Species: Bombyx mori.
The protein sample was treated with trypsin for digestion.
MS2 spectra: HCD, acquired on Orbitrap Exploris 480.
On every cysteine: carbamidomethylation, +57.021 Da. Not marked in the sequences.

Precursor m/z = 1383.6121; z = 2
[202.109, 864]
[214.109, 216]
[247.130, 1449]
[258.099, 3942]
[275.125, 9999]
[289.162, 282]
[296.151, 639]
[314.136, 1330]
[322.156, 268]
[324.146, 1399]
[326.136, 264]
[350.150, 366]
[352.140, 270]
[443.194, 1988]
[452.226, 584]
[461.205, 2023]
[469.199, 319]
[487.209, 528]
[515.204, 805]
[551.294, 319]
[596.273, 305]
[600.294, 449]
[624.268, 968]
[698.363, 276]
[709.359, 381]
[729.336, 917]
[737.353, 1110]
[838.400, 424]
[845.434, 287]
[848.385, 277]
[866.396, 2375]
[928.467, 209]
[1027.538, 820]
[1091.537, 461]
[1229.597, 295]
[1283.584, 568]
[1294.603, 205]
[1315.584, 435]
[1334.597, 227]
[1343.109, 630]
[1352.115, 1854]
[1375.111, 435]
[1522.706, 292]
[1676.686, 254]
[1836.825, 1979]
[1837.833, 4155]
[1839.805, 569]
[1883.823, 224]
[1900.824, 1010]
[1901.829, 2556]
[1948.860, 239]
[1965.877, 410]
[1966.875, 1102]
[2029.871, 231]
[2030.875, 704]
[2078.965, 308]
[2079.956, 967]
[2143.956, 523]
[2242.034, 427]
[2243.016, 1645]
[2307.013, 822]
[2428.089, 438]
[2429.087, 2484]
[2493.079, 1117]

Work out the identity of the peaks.
289.162: y2 +NR
452.226: y3 +Y
551.294: y4 +V
698.363: y5 +F
845.434: y6 +F
1091.537: y8 +VM[Oxidation]
1900.824: y15
2029.871: y16 +E
275.125: b2 +HH
461.205: b3 +W
624.268: b4 +Y
737.353: b5 +L
866.396: b6 +E
928.467: y7-CH4SO
1027.538: y8-CH4SO
1229.597: y10-CH4SO
1836.825: y15-CH4SO
1965.877: y16-CH4SO
2078.965: y17-CH4SO
2428.089: y19-CH4SO
443.194: b3-H2O
848.385: b6-H2O
247.130: a2
596.273: a4
709.359: a5
838.400: a6
314.136: int EPS
487.209: int HWY
600.294: int HWYL
1837.833: y15-CH4SO isotope

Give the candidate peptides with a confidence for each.
HHWYLEPSMYESDVM[Oxidation]FFVYNR, 98%

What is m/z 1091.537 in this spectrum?
At m/z 1091.537 the ion is y8, which denotes the last 8 residues (VMFFVYNR), charge 1+.

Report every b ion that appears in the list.
b2, b3, b4, b5 and b6.

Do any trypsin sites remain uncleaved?
Missed cleavages: none.